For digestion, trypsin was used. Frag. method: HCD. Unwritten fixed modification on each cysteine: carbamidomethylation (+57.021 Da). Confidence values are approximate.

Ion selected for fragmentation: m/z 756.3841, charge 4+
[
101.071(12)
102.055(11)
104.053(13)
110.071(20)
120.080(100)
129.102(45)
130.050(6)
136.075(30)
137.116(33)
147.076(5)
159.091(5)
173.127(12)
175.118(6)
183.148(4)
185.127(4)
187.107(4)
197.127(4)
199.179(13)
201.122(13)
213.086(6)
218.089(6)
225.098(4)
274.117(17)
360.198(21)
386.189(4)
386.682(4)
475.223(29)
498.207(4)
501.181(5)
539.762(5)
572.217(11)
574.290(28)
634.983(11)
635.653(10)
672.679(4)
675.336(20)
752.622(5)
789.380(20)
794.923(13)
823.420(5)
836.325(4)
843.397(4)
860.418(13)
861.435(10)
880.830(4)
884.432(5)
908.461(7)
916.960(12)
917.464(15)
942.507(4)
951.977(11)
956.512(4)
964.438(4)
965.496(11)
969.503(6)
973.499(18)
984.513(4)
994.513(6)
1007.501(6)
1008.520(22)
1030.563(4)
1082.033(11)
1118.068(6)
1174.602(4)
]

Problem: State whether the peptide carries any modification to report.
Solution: No.

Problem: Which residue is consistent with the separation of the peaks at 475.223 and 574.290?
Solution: The observed gap, 99.067, agrees with the residue mass of valine (V), 99.068.

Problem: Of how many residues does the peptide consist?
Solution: A total of 25 residues.

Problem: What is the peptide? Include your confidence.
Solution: DWSHYFKIIEDLRAQIFANTVDNAR - 99%

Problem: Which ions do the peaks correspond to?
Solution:
175.118 y1
360.198 y3
475.223 y4
574.290 y5
675.336 y6
789.380 y7
860.418 y8
1007.501 y9
794.923 y14++
916.960 y16++
973.499 y17++
836.325 b6
964.438 b7
951.977 b15++
634.983 b15+++
1008.520 b16++
672.679 b16+++
1082.033 b17++
1174.602 b19++
386.189 y7-H2O++
386.682 y7-NH3++
843.397 y8-NH3
908.461 y16-NH3++
274.117 a2
173.127 int. TV-CO
201.122 int. TV
225.098 int. SH
101.071 Imm-Q
102.055 Imm-E
110.071 Imm-H
120.080 Imm-F
136.075 Imm-Y
159.091 Imm-W
917.464 y16++ isotope

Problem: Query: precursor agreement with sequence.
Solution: The computed m/z is 756.3847; the error is therefore -0.8 ppm.

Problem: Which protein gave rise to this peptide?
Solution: Keratin, type I cytoskeletal 18 (KRT18, P05783), residues 125 to 149.

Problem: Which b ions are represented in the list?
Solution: b6, b7, b15, b16, b17 and b19.

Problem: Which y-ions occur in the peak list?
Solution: y1, y3, y4, y5, y6, y7, y8, y9, y14, y16 and y17.